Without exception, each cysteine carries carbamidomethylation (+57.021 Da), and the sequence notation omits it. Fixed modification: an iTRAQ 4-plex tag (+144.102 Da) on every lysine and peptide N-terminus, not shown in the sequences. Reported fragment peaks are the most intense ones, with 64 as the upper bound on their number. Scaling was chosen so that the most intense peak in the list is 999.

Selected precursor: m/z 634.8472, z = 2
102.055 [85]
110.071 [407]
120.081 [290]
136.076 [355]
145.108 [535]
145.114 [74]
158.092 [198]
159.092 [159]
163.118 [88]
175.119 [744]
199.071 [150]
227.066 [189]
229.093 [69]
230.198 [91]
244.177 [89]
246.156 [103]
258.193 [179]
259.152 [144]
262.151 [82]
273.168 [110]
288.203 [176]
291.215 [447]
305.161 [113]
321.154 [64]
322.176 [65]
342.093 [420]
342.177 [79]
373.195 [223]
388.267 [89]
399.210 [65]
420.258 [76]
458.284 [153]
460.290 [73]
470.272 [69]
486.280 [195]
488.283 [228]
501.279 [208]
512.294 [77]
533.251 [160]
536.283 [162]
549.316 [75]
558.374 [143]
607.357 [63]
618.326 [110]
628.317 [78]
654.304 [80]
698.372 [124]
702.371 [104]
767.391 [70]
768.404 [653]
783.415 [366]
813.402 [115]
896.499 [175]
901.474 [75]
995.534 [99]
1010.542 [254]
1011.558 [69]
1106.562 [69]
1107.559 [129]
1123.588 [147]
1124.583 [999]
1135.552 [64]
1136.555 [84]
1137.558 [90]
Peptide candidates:
* NNLFSVQFR - firm, 99%
Chemical formula: C55[13C]3H89N16[15N]O15
Theoretical neutral mass: 1267.6795 Da
Matched intensity: 31%
Bond coverage: 5 of 8
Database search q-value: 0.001
Organism: Mus musculus
Measured neutral mass: 1267.680 Da
Order not shown by the fragments: F4-S5, V6-F8
Ion assignments: imm. F (120.081), intact tag (145.108), y1-NH3+ (158.092), y1+ (175.119), b1+ (259.152), y2-NH3+ (305.161), b2+ (373.195), a3+ (458.284), b3+ (486.280), y4+ (549.316), b5-H2O+ (702.371), y6+ (783.415), y7+ (896.499), y8+ (1010.542)

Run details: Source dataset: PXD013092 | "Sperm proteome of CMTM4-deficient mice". Sample origin: Mus musculus. Protein cleavage by trypsin. Spectra were acquired on Q Exactive.